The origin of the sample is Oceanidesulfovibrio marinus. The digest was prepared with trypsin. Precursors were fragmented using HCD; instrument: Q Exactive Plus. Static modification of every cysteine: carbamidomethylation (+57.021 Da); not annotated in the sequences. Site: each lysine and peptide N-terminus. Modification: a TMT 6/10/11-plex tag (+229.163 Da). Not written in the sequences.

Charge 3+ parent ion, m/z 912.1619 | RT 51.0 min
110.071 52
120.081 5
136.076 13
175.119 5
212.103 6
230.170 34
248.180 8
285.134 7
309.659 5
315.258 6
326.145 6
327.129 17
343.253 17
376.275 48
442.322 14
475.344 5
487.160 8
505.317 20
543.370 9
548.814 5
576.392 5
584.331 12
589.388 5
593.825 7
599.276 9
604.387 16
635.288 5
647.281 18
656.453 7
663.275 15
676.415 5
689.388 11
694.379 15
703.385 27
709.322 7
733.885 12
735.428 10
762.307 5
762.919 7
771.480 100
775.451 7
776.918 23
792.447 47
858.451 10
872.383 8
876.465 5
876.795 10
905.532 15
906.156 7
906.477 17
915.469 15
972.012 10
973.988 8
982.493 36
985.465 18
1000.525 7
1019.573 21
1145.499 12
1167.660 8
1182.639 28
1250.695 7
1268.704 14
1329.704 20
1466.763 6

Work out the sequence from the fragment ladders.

The neutral mass is 2733.464 Da for the 3+ precursor at m/z 912.1619.

Starting from water plus a proton (19.018), the y series reads from the C-terminus:
y1 376.275: +357.257 = K(+229.16)
y2 505.317: +129.042 = E
y3 604.387: +99.070 = V
y4 735.428: +131.041 = M
y5 792.447: +57.019 = G
y6 905.532: +113.085 = L/I
y7 1019.573: +114.041 = N
y8 1182.639: +163.066 = Y
y9 1329.704: +147.065 = F
y10 1466.763: +137.059 = H
Remainder from the last y ion to MH+: 1267.71 = a gap of unknown composition

In the b series, reading runs from the N-terminus and begins at a proton (1.007):
b1 343.253: +342.246 = L/I with the terminal +229.16
b2 442.322: +99.069 = V
b3 543.370: +101.048 = T
b4 656.453: +113.083 = L/I
b5 771.480: +115.027 = D
b ion 1167.660: +396.180 = a gap of unknown composition
b ion 1268.704: +101.044 = T

That gives LVTLD(396.180 Da)THFYNLGMVEK; these steps do not settle the rest. Read L as L or I.

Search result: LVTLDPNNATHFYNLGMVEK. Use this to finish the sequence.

PNNA accounts for the 396.180 gap (calc. 396.176).
Total: 2733.457 Da calculated, 2733.464 Da from the precursor.

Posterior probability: 0.99
Peak identities:
- imm(H), 110.07
- imm(F), 120.08
- imm(Y), 136.08
- internal-PN, 212.10
- whole tag, 230.17
- internal-HF, 285.13
- a1, 315.26
- internal-PNN, 326.15
- internal-DPN, 327.13
- b1, 343.25
- y1, 376.28
- b2, 442.32
- y2, 505.32
- b3, 543.37
- y3, 604.39
- internal-PNNATH, 635.29
- b4, 656.45
- b11-H2O^2, 694.38
- b11^2, 703.39
- y10^2, 733.89
- y4, 735.43
- b5, 771.48
- b12^2, 776.92
- y5, 792.45
- b13^2, 858.45
- y6, 905.53
- prec-H2O^3, 906.16
- prec-NH3^3, 906.48
- b14^2, 915.47
- b15^2, 972.01
- y15-NH3^2, 973.99
- y15^2, 982.49
- b16^2, 1000.53
- y7, 1019.57
- b9, 1167.66
- y8, 1182.64
- b10-H2O, 1250.70
- b10, 1268.70
- y9, 1329.70
- y10, 1466.76